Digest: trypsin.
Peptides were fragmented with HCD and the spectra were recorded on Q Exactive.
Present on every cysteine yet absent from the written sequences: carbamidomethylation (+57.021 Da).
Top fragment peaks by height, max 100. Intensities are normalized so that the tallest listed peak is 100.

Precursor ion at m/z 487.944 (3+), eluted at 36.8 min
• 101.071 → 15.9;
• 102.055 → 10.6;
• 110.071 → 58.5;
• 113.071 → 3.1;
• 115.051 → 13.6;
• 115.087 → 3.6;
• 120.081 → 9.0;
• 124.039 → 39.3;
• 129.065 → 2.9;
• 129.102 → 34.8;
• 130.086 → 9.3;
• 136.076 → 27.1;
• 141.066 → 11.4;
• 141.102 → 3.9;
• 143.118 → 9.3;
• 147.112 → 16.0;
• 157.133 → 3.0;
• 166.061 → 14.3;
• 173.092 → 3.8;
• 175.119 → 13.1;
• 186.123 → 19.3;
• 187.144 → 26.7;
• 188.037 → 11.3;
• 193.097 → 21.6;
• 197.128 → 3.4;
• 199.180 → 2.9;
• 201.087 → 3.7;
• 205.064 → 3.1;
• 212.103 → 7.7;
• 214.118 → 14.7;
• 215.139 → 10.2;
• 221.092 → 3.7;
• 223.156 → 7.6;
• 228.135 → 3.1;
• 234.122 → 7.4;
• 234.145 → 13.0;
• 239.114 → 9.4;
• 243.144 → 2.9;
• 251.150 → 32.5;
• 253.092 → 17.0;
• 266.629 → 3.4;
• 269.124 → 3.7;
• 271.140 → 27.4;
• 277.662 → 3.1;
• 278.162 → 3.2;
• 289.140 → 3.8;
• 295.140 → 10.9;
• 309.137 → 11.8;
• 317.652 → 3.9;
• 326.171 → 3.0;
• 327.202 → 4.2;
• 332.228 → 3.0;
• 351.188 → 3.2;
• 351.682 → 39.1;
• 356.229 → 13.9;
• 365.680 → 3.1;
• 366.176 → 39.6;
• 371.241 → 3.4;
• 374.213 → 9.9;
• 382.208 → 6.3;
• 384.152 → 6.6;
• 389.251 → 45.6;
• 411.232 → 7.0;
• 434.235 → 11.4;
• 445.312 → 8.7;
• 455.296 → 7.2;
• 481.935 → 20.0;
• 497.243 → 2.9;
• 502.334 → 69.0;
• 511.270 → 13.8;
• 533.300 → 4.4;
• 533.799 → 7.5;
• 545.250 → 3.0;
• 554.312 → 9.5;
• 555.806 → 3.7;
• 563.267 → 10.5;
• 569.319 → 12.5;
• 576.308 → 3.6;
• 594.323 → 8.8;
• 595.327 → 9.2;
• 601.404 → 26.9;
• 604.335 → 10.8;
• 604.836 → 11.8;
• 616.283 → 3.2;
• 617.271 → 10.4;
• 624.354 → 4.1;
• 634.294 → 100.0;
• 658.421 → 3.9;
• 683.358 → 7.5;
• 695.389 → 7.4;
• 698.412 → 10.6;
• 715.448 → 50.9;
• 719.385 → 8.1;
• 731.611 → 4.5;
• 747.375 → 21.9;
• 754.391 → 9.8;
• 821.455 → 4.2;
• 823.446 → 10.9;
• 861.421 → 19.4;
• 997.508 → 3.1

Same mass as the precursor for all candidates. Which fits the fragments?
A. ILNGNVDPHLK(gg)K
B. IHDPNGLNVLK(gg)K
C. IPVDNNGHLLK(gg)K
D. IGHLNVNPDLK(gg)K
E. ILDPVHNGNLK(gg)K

B; IHDPNGLNVLK(gg)K. The b and y ions that match come to 4 for A, 12 for B, 3 for C, 3 for D and 3 for E.

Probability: 99%
Assignments:
y1 147.112
y2 389.251
y3 502.334
y4 601.404
y5 715.448
b2 251.150
b3 366.176
b5^2 289.140
b6 634.294
b6^2 317.652
b7 747.375
b8 861.421
y1-H2O 129.102
y1-NH3 130.086
y2-H2O 371.241
b6-H2O 616.283
b6-NH3 617.271
b6-NH3^2 309.137
b7-NH3^2 365.680
a2 223.156
a7 719.385
parent-H2O^3 481.935
internal NV-CO 186.123
internal PN 212.103
internal NV 214.118
internal LN 228.135
internal HD 253.092
internal PNG 269.124
internal LNV 327.202
internal LK(gg) 356.229
internal PNGL 382.208
internal DPNG 384.152
internal VLK(gg) 455.296
Imm-H 110.071